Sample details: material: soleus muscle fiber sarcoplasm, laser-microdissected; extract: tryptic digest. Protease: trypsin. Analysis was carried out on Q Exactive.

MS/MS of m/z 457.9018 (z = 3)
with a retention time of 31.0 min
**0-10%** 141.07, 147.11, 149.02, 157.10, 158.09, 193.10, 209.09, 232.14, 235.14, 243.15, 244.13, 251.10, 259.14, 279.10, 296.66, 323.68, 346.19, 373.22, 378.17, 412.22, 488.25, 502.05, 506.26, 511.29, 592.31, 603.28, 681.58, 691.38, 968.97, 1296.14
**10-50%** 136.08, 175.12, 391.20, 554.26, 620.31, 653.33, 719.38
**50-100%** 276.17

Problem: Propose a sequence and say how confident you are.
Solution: VNKDYVVYDTR (99%)

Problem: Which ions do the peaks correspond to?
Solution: 175.12 y1, 276.17 y2, 391.20 y3, 554.26 y4, 653.33 y5, 620.31 b5, 719.38 b6, 158.09 y1-NH3, 259.14 y2-NH3, 603.28 b5-NH3, 592.31 a5, 691.38 a6, 243.15 int(NK), 244.13 int(KD), 251.10 int(DY-CO), 279.10 int(DY), 378.17 int(DYV), 506.26 int(KDYV), 136.08 Y immonium

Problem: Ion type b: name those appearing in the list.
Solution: b5 and b6.

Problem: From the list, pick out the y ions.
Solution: y1, y2, y3, y4 and y5.